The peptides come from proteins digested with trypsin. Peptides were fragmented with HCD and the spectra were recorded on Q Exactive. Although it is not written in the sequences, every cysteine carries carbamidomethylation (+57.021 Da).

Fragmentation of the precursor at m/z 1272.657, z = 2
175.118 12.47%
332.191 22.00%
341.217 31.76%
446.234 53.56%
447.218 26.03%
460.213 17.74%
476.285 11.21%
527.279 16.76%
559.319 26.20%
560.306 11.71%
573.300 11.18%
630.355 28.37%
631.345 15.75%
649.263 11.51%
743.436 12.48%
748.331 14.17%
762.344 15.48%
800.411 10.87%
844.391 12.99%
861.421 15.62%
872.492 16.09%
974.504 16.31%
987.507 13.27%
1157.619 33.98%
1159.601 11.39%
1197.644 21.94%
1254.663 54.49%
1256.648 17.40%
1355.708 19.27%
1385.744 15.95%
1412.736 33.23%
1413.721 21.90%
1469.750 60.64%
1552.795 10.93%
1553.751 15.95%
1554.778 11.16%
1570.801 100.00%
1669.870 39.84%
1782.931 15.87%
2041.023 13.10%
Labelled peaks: y5 (527.28), y8 (800.41), y11 (1157.62), y13 (1385.74), b11 (1159.60)
Peptide: IELSSATQSEIN[Deamidated]LPFITATPEGPK - 0.55
Measured neutral mass: 2543.299 Da